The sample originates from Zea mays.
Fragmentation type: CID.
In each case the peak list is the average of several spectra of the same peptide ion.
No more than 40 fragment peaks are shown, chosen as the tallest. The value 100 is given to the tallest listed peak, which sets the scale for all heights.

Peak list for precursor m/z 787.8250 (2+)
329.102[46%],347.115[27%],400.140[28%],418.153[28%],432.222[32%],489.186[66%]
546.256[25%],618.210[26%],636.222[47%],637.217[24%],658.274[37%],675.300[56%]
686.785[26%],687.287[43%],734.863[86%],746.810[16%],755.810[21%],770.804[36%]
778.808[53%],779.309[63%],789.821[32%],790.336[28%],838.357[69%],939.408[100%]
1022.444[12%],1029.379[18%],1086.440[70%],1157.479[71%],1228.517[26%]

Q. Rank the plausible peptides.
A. {"DSGSAAM[Oxidation]TYENYLH": "99%"}

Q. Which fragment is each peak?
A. b_4-H2O 329.102, b_4 347.115, b_5-H2O 400.140, b_5 418.153, y_3 432.222, b_6 489.186, y_4 546.256, b_7-H2O 618.210, b_7 636.222, b_7+i 637.217, y_11²⁺ 658.274, y_5 675.300, y_12²⁺ 686.785, y_12²⁺+i 687.287, precursor-CH4SO²⁺ 755.810, precursor-H2O²⁺ 778.808, precursor-NH3²⁺ 779.309, y_6 838.357, y_7 939.408, y_8-CH4SO 1022.444, b_10 1029.379, y_8 1086.440, y_9 1157.479, y_10 1228.517

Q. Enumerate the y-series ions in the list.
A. y3, y4, y5, y6, y7, y8, y9, y10, y11 and y12.

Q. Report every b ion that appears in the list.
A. b4, b5, b6, b7 and b10.